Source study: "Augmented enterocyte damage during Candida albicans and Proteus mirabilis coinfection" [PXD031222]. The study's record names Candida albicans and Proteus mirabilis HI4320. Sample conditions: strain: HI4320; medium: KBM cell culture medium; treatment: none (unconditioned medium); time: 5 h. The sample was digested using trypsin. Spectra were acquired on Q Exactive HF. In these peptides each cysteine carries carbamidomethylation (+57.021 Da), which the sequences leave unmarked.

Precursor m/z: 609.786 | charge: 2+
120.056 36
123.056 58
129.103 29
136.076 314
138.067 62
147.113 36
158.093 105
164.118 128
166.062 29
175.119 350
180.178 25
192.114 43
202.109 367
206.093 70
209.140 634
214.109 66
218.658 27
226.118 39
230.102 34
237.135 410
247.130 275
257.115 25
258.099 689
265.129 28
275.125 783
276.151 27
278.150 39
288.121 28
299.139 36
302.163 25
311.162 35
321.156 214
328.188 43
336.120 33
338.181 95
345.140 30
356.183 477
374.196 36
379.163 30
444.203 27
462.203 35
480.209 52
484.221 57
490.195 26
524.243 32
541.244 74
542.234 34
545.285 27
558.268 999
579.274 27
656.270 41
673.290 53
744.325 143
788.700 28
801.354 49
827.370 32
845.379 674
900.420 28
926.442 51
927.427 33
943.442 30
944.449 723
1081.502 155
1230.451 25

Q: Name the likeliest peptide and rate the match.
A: HHVTADGYYR, 99%

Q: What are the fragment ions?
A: y4+ 558.268, b2+ 275.125, y8+ 944.449, y7+ 845.379, HV-CO internal 209.140, b3-H2O+ 356.183, HV internal 237.135, y1+ 175.119, Imm-Y 136.076, a2+ 247.130, y2-NH3+ 321.156, y9+ 1081.502, y6+ 744.325, y1-NH3+ 158.093, y2+ 338.181, y4-NH3+ 541.244, y3-NH3+ 484.221, y5+ 673.290, y8-H2O+ 926.442, y5-NH3+ 656.270, b3+ 374.196, y8-NH3+ 927.427, DGY internal 336.120, y7-H2O+ 827.370, TADG internal 345.140, TAD internal 288.121, b2-H2O+ 257.115